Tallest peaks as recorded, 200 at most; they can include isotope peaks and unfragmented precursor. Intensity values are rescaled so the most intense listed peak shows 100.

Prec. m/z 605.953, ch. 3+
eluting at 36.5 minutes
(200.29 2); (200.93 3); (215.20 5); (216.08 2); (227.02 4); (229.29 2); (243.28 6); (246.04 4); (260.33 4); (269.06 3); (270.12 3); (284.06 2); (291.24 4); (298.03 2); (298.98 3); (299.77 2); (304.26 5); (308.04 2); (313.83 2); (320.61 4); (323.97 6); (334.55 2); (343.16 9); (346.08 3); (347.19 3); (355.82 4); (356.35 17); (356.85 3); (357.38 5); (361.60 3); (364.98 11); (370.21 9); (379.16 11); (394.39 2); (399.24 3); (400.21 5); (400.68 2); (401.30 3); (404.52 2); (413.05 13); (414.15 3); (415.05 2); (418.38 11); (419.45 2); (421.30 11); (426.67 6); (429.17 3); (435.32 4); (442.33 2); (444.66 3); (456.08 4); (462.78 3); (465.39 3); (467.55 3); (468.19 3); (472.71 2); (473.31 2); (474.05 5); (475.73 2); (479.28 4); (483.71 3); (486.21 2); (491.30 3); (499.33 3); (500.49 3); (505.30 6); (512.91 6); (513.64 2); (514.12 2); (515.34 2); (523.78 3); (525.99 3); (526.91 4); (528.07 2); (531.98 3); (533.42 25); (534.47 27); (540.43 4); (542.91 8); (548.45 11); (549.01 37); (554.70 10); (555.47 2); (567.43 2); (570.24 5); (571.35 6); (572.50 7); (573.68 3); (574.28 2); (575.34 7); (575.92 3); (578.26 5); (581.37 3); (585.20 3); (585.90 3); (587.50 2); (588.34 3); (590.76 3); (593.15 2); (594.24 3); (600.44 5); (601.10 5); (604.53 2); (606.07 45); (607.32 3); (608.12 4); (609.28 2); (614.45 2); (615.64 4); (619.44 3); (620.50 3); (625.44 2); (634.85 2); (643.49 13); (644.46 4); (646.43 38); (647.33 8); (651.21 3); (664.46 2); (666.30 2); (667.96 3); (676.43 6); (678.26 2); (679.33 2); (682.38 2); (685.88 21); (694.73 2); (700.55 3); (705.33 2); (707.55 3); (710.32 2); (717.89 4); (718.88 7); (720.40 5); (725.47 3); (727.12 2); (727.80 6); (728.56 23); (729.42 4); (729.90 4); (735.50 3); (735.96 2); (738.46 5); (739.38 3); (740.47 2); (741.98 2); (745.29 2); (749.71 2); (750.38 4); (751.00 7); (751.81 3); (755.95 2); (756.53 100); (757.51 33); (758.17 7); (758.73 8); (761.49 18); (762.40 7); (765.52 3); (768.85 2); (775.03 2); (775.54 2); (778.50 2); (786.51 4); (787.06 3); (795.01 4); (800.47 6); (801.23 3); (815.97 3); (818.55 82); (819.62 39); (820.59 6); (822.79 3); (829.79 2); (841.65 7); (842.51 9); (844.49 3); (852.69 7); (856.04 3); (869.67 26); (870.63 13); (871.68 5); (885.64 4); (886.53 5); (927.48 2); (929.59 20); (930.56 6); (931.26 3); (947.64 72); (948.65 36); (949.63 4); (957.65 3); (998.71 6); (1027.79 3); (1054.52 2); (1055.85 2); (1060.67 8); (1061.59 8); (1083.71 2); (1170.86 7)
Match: IGRDENALEGDLDNER 0.99
PTMs: none | Elemental formula: C72H118N24O31 | Share of listed intensity explained: 42% | Cleavages seen: 7 of 15 | Measured neutral mass: 1814.837 Da
What each peak is: 418.38 y3 | 533.42 y4 | 646.43 y5 | 761.49 y6 | 818.55 y7 | 947.64 y8 | 1060.67 y9 | 756.53 b7 | 379.16 b7²⁺ | 869.67 b8 | 998.71 b9 | 929.59 y8-H2O | 728.56 a7 | 419.45 y3 13C | 647.33 y5 13C | 757.51 b7 13C | 762.40 y6 13C | 819.62 y7 13C | 870.63 b8 13C | 948.65 y8 13C

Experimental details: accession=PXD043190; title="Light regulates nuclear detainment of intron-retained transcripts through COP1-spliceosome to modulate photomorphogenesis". Biological source: Arabidopsis thaliana. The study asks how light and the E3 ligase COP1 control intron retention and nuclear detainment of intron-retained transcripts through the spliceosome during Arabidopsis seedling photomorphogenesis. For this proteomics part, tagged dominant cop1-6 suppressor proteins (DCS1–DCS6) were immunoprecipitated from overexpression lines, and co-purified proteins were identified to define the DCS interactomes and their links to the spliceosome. The protease used was trypsin. Run on Orbitrap Fusion, fragmented with HCD. Fragment tolerance: 0.5 m/z.